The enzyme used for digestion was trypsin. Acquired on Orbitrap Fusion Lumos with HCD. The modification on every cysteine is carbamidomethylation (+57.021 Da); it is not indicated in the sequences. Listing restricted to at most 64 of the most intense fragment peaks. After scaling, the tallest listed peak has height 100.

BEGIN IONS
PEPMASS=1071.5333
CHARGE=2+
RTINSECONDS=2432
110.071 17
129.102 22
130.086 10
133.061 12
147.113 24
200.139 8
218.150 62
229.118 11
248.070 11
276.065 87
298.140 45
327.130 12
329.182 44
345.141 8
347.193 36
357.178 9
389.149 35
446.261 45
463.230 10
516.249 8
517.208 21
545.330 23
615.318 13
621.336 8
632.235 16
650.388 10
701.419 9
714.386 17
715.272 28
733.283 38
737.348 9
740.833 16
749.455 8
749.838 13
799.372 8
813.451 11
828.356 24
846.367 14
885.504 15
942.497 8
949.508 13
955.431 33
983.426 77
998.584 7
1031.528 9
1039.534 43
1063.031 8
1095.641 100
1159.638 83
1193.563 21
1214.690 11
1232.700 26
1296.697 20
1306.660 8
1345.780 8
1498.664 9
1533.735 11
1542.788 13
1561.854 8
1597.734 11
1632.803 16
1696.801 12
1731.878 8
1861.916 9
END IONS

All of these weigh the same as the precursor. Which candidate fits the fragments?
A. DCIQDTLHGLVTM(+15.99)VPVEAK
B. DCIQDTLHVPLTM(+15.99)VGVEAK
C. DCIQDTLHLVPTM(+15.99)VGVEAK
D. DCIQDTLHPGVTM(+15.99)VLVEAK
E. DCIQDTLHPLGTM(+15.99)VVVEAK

E fits best.

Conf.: 99%
Labelled peaks: y11-CH4SO 1095.641 | b2 276.065 | y11 1159.638 | b8 983.426 | y2 218.150 | y4 446.261 | y3-H2O 329.182 | prec-CH4SO^2 1039.534 | b6 733.283 | y3 347.193 | b3 389.149 | a8 955.431 | b6-H2O 715.272 | y12-CH4SO 1232.700 | b7-H2O 828.356 | y1 147.113 | y5 545.330 | y1-H2O 129.102 | b10 1193.563 | b4 517.208 | y12 1296.697 | H immonium 110.071 | b13-H2O^2 740.833 | b5 632.235 | b15-CH4SO 1632.803 | y9-CH4SO 885.504 | b7 846.367 | PLGTM(+15.99)V internal 615.318 | y9 949.508 | b13^2 749.838 | QDT-H2O internal 327.130 | b15 1696.801 | a2 248.070 | b14 1597.734 | VE internal 229.118 | b14-CH4SO 1533.735 | y1-NH3 130.086 | IQD internal 357.178 | b13 1498.664 | b14^2 799.372 | y2-H2O 200.139 | QDT internal 345.141 | y15-CH4SO 1561.854 | PLGTM(+15.99) internal 516.249 | b16-CH4SO 1731.878 | y13-CH4SO 1345.780 | y10-CH4SO 998.584